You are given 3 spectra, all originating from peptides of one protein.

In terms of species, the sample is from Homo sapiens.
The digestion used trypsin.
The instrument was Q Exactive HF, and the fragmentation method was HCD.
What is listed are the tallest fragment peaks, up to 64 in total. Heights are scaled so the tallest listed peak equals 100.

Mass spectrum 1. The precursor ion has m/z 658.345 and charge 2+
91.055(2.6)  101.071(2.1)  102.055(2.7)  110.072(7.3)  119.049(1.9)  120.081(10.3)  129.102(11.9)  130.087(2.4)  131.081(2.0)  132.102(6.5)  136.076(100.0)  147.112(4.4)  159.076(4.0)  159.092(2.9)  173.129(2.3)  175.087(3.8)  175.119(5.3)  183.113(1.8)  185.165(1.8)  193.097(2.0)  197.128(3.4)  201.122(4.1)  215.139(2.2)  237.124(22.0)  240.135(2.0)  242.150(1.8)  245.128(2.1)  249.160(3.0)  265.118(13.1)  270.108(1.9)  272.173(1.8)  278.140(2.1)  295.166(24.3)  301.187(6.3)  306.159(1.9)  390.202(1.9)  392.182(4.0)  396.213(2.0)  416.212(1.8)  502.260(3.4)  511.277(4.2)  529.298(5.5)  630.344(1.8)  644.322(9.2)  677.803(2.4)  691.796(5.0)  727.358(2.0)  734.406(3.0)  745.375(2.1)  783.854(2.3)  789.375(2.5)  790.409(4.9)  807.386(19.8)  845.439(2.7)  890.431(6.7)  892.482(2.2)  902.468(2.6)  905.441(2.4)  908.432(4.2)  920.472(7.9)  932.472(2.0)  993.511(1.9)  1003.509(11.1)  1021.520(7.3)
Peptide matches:
1. ASEKLDYITYL: 99%
Peak labels: 132.102 y1 | 295.166 y2 | 396.213 y3 | 159.076 b2 | 416.212 b4 | 529.298 b5 | 644.322 b6 | 807.386 b7 | 920.472 b8 | 1021.520 b9 | 270.108 b3-H2O | 789.375 b7-H2O | 902.468 b8-H2O | 1003.509 b9-H2O | 502.260 b9-H2O²⁺ | 131.081 a2 | 892.482 a8 | 197.128 int IT-H2O | 215.139 int IT | 237.124 int TY-CO | 265.118 int TY | 392.182 int LDY | 102.055 E immonium | 136.076 Y immonium

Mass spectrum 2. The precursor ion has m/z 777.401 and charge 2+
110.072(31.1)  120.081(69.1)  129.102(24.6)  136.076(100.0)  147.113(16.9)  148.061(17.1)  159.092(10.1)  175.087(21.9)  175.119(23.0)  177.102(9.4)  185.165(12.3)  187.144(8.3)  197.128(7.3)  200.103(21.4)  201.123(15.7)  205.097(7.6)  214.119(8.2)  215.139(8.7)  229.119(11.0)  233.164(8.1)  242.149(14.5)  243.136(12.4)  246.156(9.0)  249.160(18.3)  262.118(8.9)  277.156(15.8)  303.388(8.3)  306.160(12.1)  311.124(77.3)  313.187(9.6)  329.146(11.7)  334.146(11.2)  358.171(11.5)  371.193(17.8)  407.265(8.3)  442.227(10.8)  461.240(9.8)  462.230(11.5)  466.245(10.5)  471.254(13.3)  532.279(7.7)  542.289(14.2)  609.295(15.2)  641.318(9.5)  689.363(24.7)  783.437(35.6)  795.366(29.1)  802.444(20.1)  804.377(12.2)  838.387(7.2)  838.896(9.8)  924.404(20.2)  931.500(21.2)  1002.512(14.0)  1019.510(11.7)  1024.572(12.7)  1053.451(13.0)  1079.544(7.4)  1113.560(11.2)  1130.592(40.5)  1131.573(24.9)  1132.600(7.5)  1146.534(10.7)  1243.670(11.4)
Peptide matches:
1. NKDIAFLEAQIYE: 99%
Peak labels: 148.061 y1 | 311.124 y2 | 358.171 b3 | 471.254 b4 | 542.289 b5 | 689.363 b6 | 802.444 b7 | 931.500 b8 | 466.245 b8²⁺ | 1002.512 b9 | 1130.592 b10 | 1243.670 b11 | 1113.560 b10-NH3 | 200.103 int AQ | 201.123 int DI-CO | 215.139 int LE-CO | 229.119 int DI | 242.149 int QI | 243.136 int LE | 249.160 int IY-CO | 277.156 int IY | 313.187 int AQI | 329.146 int EAQ | 442.227 int LEAQ | 461.240 int AFLE | 120.081 F immonium | 136.076 Y immonium

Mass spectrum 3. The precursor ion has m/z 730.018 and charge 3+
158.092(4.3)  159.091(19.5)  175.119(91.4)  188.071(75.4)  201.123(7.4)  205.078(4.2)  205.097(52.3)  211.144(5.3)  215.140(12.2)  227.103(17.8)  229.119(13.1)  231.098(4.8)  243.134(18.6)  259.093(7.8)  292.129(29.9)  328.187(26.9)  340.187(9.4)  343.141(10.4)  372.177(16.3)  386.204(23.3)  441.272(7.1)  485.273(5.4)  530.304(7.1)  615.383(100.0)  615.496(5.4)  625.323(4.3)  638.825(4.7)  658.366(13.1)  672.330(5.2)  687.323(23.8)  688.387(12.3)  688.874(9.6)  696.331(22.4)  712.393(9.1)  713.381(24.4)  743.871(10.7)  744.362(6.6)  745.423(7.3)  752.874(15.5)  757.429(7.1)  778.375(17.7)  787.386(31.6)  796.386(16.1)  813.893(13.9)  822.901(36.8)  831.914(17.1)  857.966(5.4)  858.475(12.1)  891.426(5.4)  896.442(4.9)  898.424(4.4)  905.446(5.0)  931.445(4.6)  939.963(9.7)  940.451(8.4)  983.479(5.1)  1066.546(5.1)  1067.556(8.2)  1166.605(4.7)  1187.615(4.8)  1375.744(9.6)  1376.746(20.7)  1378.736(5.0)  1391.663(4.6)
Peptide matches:
1. ETSSALTHAGAHLDLSAFSSW: 99%
Peak labels: 205.097 y1 | 292.129 y2 | 231.098 b2 | 898.424 b9 | 638.825 b13²⁺ | 1391.663 b14 | 696.331 b14²⁺ | 752.874 b15²⁺ | 796.386 b16²⁺ | 831.914 b17²⁺ | 905.446 b18²⁺ | 672.330 b7-H2O | 687.323 b14-H2O²⁺ | 743.871 b15-H2O²⁺ | 787.386 b16-H2O²⁺ | 822.901 b17-H2O²⁺ | 896.442 b18-H2O²⁺ | 939.963 b19-H2O²⁺ | 983.479 b20-H2O²⁺ | 159.091 W immonium

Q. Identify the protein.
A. Splicing factor 3A subunit 3 (SF3A3, Q12874).

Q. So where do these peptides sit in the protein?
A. ASEKLDYITYL (154-164), ETSSALTHAGAHLDLSAFSSW (232-252), NKDIAFLEAQIYE (317-329).

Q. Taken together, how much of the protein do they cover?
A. The coverage comes to 45 of 501 residues, or 9%.